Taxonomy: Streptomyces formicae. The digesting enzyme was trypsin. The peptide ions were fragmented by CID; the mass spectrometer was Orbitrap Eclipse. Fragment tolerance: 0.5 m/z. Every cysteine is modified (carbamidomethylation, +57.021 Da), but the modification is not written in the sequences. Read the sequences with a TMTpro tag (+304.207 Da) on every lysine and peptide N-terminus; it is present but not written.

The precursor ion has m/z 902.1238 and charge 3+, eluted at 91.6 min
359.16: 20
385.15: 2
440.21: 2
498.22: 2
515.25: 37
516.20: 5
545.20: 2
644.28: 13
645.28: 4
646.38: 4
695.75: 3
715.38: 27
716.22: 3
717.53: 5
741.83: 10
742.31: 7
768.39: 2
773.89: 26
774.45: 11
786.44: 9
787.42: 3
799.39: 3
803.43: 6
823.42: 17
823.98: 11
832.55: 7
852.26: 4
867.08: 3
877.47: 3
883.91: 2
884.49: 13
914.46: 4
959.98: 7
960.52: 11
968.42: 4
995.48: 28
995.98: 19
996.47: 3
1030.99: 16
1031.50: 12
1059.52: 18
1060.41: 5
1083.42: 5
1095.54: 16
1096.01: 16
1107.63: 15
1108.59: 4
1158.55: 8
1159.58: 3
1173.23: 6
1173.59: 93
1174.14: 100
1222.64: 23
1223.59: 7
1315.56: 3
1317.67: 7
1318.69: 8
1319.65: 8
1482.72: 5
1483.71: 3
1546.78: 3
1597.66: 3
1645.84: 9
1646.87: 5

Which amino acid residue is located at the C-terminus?
Glycine (G).

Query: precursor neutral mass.
(m/z − 1.00728) × 3 = 2703.350 Da.

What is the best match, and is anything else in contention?
* EVLADAGFDPNLVCLAAERPGEG - 99%

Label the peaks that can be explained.
b19++ = 1173.59; y5 = 515.25; b16++ = 995.48; y7 = 715.38; b12++ = 773.89; b9 = 1222.64; y4 = 359.16; y10 = 1059.52; b13++ = 823.42; b18++ = 1095.54; b17++ = 1030.99; b8 = 1107.63; y6 = 644.28; b7 = 960.52; y14++ = 741.83; b13 = 1645.84; y8 = 786.44; b10 = 1319.65; y11 = 1158.55; b9 M+1 = 1223.59; b15++ = 959.98; b5 = 832.55; y14 = 1482.72; y5 M+1 = 516.20; b13 M+1 = 1646.87; y10 M+1 = 1060.41; b8 M+1 = 1108.59; b3 = 646.38; y6 M+1 = 645.28; y8 M+1 = 787.42; y7 M+1 = 716.22; b12 = 1546.78; y15++ = 799.39; y11 M+1 = 1159.58; y14 M+1 = 1483.71; y15 = 1597.66; y8-H2O = 768.39; y5-NH3 = 498.22

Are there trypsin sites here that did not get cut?
None were missed.

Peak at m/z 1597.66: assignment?
mz=1597.66; ion=y15; description=the last 15 residues (DPNLVCLAAERPGEG), charge 1+

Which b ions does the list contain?
b3, b5, b7, b8, b9, b10, b12, b13, b15, b16, b17, b18 and b19.

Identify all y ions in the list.
y4, y5, y6, y7, y8, y10, y11, y14 and y15.